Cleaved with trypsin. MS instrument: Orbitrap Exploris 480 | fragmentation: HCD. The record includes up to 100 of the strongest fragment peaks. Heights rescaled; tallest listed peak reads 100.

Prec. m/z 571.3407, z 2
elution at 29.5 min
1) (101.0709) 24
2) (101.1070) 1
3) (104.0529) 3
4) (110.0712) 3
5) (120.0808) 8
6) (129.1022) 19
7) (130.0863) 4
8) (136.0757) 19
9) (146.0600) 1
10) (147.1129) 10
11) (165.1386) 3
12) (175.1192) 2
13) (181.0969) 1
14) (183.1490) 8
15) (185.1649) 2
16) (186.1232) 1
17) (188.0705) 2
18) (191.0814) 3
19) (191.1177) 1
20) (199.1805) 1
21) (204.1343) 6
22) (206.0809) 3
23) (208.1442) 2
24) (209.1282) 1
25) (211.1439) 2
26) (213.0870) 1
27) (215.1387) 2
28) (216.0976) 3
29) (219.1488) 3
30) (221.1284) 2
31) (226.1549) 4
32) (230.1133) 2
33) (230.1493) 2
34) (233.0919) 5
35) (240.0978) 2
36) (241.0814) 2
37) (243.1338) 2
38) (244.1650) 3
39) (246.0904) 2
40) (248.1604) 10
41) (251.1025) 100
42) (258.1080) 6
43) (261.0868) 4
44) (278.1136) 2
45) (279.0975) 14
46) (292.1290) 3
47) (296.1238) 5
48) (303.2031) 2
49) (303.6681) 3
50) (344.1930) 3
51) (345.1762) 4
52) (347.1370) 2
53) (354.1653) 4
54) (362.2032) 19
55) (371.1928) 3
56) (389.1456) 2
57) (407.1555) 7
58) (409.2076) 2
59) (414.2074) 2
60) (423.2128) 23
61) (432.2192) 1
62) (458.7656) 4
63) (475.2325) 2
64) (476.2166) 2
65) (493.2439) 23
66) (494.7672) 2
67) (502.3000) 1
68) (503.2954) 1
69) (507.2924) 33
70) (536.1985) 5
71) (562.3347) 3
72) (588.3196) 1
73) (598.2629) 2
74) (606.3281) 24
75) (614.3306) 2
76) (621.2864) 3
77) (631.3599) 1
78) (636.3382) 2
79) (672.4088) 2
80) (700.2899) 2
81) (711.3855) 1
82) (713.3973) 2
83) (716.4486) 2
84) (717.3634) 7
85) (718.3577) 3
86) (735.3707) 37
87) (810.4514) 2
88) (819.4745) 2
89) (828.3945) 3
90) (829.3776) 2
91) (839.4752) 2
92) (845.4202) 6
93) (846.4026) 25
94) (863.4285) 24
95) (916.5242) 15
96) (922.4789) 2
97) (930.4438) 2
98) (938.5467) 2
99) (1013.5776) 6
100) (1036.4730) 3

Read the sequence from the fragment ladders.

In neutral form, the 2+ precursor at m/z 571.3407 has a mass of 1140.667 Da.

For the y series, read from the C-terminus and start from water plus a proton (19.018):
y1 147.1129: +128.0951 = K
y2 204.1343: +57.0214 = G
y3 303.2031: +99.0688 = V
y5 502.3000: +199.0969 = a gap that fits A + Q (order open)
y7 672.4088: +170.1088 = a gap that fits A + V, or G + L/I (order open)
y8 819.4745: +147.0657 = F
y9 916.5242: +97.0497 = P
y10 1013.5776: +97.0534 = P
Taking the last y ion from MH+ leaves 128.10 = K

The b ions, taken from the N-terminus, build up from a proton (1.007):
b2 226.1549: +225.1476 = a gap that fits K + P (order open)
b ion 839.4752: +613.3203 = an unresolved gap
b ion 938.5467: +99.0715 = V
From the final b ion to the full peptide (MH+, water subtracted): 185.12 = a gap that fits G + K (order open)

That gives KPPF{170.1088}{199.0969}VGK; these steps do not settle the rest.

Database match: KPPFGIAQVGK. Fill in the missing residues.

170.1088 = GI (calculated 170.106)
199.0969 = AQ (calculated 199.096)
Its calculated mass is 1140.666 Da, and the precursor gives 1140.667.

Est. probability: 99%
Assigned peaks: 101.0709: Q immonium | 101.1070: a1 | 120.0808: F immonium | 129.1022: y1-H2O | 130.0863: y1-NH3 | 147.1129: y1 | 186.1232: y2-H2O | 204.1343: y2 | 208.1442: b2-H2O | 209.1282: b2-NH3 | 226.1549: b2 | 303.2031: y3 | 458.7656: y9++ | 502.3000: y5 | 507.2924: y10++ | 562.3347: parent-H2O++ | 672.4088: y7 | 819.4745: y8 | 839.4752: b8 | 916.5242: y9 | 938.5467: b9 | 1013.5776: y10
Probably co-isolated: DYQELMNTK [z=2] - 248.1604: y2 | 279.0975: b2 | 362.2032: y3 | 407.1555: b3 | 493.2439: y4 | 536.1985: b4 | 606.3281: y5 | 735.3707: y6 | 863.4285: y7